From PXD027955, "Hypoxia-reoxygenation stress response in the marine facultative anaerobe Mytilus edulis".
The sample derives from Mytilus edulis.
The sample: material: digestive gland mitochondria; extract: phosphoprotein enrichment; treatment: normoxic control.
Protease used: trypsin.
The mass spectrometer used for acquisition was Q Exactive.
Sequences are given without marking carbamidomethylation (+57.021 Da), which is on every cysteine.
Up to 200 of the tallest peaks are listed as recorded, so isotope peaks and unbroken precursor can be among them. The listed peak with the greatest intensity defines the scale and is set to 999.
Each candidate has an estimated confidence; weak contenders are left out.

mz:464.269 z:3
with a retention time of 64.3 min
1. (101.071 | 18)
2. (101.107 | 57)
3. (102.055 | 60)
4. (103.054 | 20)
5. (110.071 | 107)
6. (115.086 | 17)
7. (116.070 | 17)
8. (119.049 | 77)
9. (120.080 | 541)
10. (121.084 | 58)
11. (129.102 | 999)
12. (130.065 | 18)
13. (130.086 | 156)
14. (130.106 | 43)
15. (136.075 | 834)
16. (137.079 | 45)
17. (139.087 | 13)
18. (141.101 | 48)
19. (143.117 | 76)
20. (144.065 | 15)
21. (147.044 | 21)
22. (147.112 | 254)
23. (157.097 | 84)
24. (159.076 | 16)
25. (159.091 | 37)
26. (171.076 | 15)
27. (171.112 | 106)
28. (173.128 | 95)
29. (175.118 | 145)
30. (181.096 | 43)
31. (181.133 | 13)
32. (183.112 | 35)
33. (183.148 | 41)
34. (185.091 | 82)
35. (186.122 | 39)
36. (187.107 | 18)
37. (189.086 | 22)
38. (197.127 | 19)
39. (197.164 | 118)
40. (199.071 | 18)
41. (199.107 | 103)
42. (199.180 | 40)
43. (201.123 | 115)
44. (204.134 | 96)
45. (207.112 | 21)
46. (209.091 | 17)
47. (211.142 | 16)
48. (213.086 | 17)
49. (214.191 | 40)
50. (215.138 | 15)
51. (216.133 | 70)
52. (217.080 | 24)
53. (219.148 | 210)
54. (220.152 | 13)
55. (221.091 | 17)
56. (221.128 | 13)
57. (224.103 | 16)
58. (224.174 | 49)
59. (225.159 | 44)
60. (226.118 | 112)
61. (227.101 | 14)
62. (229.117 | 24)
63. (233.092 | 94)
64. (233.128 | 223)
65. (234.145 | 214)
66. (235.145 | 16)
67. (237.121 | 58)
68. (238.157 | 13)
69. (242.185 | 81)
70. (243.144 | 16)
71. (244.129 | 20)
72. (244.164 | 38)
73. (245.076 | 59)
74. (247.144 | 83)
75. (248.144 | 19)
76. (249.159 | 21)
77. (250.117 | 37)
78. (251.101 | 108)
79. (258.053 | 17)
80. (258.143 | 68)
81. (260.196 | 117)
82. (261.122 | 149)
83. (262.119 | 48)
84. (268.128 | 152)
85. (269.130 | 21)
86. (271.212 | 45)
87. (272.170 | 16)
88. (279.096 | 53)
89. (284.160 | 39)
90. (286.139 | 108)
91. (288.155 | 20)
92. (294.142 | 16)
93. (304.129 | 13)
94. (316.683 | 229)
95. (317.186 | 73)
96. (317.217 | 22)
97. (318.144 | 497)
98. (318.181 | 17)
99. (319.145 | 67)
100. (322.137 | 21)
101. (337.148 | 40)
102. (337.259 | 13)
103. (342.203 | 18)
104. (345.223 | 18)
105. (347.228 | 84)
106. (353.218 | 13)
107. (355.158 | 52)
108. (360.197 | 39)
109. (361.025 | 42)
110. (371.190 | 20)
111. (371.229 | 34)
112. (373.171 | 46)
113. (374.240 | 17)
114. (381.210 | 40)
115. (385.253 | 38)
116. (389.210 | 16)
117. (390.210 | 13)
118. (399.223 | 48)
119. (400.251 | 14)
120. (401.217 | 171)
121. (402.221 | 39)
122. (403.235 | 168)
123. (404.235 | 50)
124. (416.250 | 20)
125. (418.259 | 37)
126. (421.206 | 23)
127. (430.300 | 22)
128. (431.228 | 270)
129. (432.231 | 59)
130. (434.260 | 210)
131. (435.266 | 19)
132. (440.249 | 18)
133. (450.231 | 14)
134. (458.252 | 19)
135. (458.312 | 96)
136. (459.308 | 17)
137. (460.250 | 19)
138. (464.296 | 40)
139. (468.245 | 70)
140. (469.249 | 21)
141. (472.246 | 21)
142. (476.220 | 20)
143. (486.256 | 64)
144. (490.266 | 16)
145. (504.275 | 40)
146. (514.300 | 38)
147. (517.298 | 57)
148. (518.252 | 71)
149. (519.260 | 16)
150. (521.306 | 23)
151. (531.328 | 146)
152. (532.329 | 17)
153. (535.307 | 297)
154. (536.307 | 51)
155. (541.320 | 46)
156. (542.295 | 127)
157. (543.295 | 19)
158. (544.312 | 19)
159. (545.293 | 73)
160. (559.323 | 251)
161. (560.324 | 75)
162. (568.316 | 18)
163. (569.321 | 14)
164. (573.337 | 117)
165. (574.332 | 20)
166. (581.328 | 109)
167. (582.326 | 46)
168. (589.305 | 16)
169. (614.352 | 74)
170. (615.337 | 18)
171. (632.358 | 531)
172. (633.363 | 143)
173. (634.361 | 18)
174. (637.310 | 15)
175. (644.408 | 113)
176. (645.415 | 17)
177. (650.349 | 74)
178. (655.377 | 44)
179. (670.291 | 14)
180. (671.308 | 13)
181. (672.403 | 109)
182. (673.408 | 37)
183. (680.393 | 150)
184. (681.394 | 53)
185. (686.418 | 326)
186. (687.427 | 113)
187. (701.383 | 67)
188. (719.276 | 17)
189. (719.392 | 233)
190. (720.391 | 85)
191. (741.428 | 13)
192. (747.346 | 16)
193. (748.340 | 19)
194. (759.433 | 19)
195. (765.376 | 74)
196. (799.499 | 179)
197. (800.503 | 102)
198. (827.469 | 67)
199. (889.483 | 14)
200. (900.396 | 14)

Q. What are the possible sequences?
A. KLPYGISPTSLSK, very strong

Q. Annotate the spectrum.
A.
| m/z | ion |
|---|---|
| 147.112 | y1+ |
| 234.145 | y2+ |
| 347.228 | y3+ |
| 434.260 | y4+ |
| 535.307 | y5+ |
| 632.358 | y6+ |
| 316.683 | y6++ |
| 719.392 | y7+ |
| 360.197 | y7++ |
| 242.185 | b2+ |
| 559.323 | b5+ |
| 672.403 | b6+ |
| 759.433 | b7+ |
| 129.102 | y1-H2O+ |
| 130.086 | y1-NH3+ |
| 216.133 | y2-H2O+ |
| 416.250 | y4-H2O+ |
| 517.298 | y5-H2O+ |
| 614.352 | y6-H2O+ |
| 615.337 | y6-NH3+ |
| 701.383 | y7-H2O+ |
| 224.174 | b2-H2O+ |
| 225.159 | b2-NH3+ |
| 243.144 | b4-NH3++ |
| 542.295 | b5-NH3+ |
| 655.377 | b6-NH3+ |
| 741.428 | b7-H2O+ |
| 101.107 | a1+ |
| 214.191 | a2+ |
| 531.328 | a5+ |
| 644.408 | a6+ |
| 258.143 | int(GIS) |
| 268.128 | int(SPT-H2O) |
| 286.139 | int(SPT) |
| 288.155 | int(SLS) |
| 318.144 | int(PYG) |
| 373.171 | int(SPTS) |
| 399.223 | int(ISPT) |
| 421.206 | int(YGIS) |
| 431.228 | int(LPYG) |
| 486.256 | int(PTSLS) |
| 136.075 | imm(Y) |
| 130.106 | y1-H2O+ 13C |
| 137.079 | imm(Y) 13C |
| 235.145 | y2+ 13C |
| 269.130 | int(SPT-H2O) 13C |
| 317.186 | y6++ 13C |
| 319.145 | int(PYG) 13C |
| 432.231 | int(LPYG) 13C |
| 435.266 | y4+ 13C |
| 532.329 | a5+ 13C |
| 536.307 | y5+ 13C |
| 543.295 | b5-NH3+ 13C |
| 560.324 | b5+ 13C |
| 633.363 | y6+ 13C |
| 634.361 | y6+ 13C2 |
| 645.415 | a6+ 13C |
| 673.408 | b6+ 13C |
| 720.391 | y7+ 13C |
Probably co-isolated: KLLDIVAR [z=2] - y1+ 175.118, y3+ 345.223, y5+ 573.337, y6+ 686.418, y7+ 799.499